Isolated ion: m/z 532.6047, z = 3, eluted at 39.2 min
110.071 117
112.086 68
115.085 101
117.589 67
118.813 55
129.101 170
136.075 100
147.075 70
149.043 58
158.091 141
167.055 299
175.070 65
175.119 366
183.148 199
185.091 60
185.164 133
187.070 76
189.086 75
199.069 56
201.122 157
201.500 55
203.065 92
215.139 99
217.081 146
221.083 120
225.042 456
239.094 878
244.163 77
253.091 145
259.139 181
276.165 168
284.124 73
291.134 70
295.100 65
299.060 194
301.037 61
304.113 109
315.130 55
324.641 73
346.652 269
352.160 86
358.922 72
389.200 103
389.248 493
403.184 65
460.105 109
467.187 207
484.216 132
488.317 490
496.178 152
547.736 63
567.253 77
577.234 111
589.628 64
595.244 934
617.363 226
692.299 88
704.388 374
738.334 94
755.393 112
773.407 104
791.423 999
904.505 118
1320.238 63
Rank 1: VDHDQPLSSEVLTR
ID confidence: secure
Lower-ranked matches: none
PTMs: none
Elemental formula: C67H110N20O25
Calculated mass: 1594.7951 Da
Precursor mass error: -1.8 ppm
Backbone bonds with an ion: 11 of 13
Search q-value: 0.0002
Protein match: Putative Deoxyhypusine synthase (NITMOv2_4302, A0A0K2GII3)
Protein positions: 155-168
Neutral mass: 1594.792 Da
Order not shown by the fragments: V1-H3
Peak labels: 110.07 H immonium, 112.09 R-NH3 immonium, 147.08 SS-CO internal, 158.09 y1-NH3, 175.07 SS internal, 175.12 y1, 189.09 SE-CO internal, 199.07 SE-H2O internal, 201.12 LS internal, 215.14 LT internal, 217.08 SE internal, 253.09 DH internal, 259.14 y2-NH3, 276.17 y2, 304.11 SSE internal, 346.65 b6(2+), 352.16 b3, 389.25 y3, 467.19 b4, 488.32 y4, 496.18 DHDQ internal, 567.25 a5, 577.23 b5-H2O, 595.24 b5, 617.36 y5, 692.30 b6, 704.39 y6, 773.41 y7-H2O, 791.42 y7, 904.51 y8

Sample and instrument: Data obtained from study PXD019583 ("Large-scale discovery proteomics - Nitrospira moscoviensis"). The specimen is from Nitrospira moscoviensis. Recorded for this sample: run type: fraction series; strain: M-1; genome: NZ_CP011801.1; material: cells; medium: NOB mineral salts medium with nitrite; setting: membrane bioreactor, steady state; extract: soluble protein fraction, high pH reversed-phase fractionated; fraction: high pH fraction 2. The protein sample was treated with trypsin for digestion. MS instrument: Q Exactive.